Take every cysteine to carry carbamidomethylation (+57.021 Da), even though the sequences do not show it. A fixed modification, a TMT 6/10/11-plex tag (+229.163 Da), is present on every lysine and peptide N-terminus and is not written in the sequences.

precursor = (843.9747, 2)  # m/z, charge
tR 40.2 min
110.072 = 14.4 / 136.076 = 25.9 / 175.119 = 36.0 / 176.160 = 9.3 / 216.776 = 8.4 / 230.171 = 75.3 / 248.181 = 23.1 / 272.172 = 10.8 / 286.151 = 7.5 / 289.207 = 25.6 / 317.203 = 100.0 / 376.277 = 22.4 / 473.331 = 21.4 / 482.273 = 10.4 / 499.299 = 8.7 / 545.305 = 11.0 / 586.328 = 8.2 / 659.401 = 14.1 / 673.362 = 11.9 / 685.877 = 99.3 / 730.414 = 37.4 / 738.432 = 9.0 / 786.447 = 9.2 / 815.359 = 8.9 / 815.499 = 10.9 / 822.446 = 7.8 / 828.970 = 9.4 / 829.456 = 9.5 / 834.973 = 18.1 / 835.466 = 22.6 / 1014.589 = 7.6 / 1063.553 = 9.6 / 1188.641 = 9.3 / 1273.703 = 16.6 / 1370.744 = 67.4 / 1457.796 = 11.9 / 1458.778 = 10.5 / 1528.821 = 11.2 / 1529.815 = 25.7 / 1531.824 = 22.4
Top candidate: SPPLNYLSSPVQR - 99%
Modifications: only the fixed ones; Calculated mass: 1685.9304 Da; Bonds covered: 9 of 12; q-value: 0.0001; Source protein: Exportin-4 (Xpo4, A0ABK0LER7); Residues: 862-874; Neutral mass: 1685.935 Da; Order not fixed by the main ion series: P3-L4, P10-Q12
Peak identities:
136.076: Imm-Y
175.119: y1
230.171: whole tag
286.151: y2-17
289.207: a1
317.203: b1
482.273: y4-17
499.299: y4
586.328: y5
673.362: y6
685.877: y12^2
738.432: b5
786.447: y7
834.973: prec-18^2
835.466: prec-17^2
1014.589: b7
1063.553: y9
1188.641: b9
1273.703: y11
1370.744: y12

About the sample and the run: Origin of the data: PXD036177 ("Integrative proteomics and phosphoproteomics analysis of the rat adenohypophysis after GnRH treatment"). Sample species: Rattus norvegicus. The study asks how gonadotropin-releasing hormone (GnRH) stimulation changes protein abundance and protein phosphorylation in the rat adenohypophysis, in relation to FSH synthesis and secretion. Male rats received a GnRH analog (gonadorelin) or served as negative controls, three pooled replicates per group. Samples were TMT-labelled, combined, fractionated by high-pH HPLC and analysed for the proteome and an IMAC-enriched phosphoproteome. Recorded for this sample: material: adenohypophysis; multiplexed conditions: negative control and GnRH (gonadorelin) treated. The peptides come from proteins digested with trypsin. Which instrument and fragmentation? Q Exactive HF and HCD.